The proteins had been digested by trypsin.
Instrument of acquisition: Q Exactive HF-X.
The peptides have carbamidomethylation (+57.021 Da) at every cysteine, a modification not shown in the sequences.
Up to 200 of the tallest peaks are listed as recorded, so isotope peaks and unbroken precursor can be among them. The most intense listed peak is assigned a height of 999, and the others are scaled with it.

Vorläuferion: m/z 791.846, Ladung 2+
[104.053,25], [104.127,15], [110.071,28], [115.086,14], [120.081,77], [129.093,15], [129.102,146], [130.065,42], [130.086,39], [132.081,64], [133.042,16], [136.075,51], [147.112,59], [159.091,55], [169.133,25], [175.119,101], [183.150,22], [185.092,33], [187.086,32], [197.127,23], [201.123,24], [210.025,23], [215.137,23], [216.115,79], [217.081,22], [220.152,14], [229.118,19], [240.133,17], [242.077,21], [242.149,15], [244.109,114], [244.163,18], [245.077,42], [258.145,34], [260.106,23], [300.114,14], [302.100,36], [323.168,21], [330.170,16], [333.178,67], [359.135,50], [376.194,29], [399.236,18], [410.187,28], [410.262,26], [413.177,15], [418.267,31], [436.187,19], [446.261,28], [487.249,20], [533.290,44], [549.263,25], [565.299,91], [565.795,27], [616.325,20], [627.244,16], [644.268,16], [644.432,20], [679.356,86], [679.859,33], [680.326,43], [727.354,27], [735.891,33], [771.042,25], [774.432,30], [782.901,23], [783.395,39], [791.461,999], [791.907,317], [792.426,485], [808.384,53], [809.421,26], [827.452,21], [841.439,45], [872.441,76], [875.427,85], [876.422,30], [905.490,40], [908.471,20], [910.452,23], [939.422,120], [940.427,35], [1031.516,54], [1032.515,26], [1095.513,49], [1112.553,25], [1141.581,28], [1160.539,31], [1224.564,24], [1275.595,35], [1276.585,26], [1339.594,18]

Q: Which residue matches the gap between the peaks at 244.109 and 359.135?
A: The difference is 115.026, which corresponds to aspartate (D), residue mass 115.027.

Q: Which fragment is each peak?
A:
m/z 104.05: imm. M
m/z 129.10: y1-H2O+
m/z 130.09: y1-NH3+
m/z 147.11: y1+
m/z 159.09: imm. W
m/z 216.12: a2+
m/z 244.11: b2+
m/z 258.15: y2-H2O+
m/z 302.10: internal DEG
m/z 333.18: y3+
m/z 359.14: b3+
m/z 446.26: y4+
m/z 533.29: y5+
m/z 616.33: y6-CH4SO+
m/z 644.27: b6+
m/z 680.33: y6+
m/z 808.38: y7+
m/z 875.43: y8-CH4SO+
m/z 939.42: y8+
m/z 940.43: y8+ 13C
m/z 1031.52: y10-CH4SO+
m/z 1032.52: y10-CH4SO+ 13C
m/z 1095.51: y10+
m/z 1224.56: y11+
m/z 1275.60: y12-CH4SO+
m/z 1339.59: y12+

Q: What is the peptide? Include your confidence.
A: GWDEGVMQM[Oxidation]SLGEK - 99%

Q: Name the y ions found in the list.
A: y1, y3, y4, y5, y6, y7, y8, y10, y11 and y12.

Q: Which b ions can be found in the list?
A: b2, b3 and b6.